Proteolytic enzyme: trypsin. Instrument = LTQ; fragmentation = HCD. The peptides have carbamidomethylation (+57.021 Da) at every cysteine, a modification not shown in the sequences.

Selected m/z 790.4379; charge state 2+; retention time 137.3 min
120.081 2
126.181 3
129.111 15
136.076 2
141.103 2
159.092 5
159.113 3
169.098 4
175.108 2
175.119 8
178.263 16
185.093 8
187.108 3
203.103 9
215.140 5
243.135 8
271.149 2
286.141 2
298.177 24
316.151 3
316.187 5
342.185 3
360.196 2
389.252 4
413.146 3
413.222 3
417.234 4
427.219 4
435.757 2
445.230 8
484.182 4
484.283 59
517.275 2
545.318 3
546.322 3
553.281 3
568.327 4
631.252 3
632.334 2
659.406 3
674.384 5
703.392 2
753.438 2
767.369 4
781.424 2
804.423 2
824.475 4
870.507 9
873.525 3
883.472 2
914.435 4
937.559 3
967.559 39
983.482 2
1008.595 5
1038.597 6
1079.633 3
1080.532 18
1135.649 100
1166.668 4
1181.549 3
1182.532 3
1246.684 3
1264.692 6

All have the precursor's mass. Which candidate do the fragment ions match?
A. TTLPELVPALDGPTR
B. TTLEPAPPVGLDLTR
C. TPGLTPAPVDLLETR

Choice B (TTLEPAPPVGLDLTR). Match counts for b and y ions: 5 for A, 14 for B and 1 for C.

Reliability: 0.99
Explained peaks: 1135.65 is y(11); 484.28 is y(9) 2+; 967.56 is y(9); 298.18 is b(3)-H2O; 870.51 is y(8); 203.10 is b(2); 243.14 is internal LE; 445.23 is b(4); 175.12 is y(1); 185.09 is b(2)-H2O; 1264.69 is y(12); 1038.60 is y(10); 674.38 is y(6); 316.19 is b(3); 215.14 is internal TL; 568.33 is y(11) 2+; 427.22 is b(4)-H2O; 169.10 is internal PA; 417.23 is a(4); 389.25 is y(3); 1246.68 is y(12)-H2O; 175.11 is a(2); 286.14 is internal GLD; 141.10 is internal PA-CO; 435.76 is y(8) 2+